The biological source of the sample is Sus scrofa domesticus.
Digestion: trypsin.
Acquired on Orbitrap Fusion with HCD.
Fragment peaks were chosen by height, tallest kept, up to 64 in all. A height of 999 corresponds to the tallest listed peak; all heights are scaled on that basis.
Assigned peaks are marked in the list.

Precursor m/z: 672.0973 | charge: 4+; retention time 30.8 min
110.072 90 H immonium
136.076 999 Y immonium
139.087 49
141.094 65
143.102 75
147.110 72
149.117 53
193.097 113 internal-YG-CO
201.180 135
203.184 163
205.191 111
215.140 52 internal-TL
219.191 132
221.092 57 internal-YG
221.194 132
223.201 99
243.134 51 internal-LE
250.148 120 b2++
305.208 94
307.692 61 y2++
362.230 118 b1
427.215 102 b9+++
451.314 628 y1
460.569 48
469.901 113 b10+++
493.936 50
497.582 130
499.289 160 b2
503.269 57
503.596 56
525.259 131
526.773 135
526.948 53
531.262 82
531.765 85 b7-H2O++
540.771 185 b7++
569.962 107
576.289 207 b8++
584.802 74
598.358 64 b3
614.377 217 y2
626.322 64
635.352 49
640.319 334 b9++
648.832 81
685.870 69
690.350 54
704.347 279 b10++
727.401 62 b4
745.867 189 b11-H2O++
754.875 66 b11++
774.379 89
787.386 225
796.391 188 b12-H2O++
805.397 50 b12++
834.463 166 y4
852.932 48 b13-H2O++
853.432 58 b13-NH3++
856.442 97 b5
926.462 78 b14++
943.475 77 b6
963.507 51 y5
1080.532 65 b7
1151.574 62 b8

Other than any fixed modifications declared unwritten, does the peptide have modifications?
Yes, the following: an iTRAQ 8-plex tag on the N-terminus and an iTRAQ 8-plex tag on K18.

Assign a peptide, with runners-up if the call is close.
1. [iTRAQ8plex]-GHVEESHAQQTTLEYGYK[iTRAQ8plex], probability 99%

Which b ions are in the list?
b1, b2, b3, b4, b5, b6, b7, b8, b9, b10, b11, b12 and b14.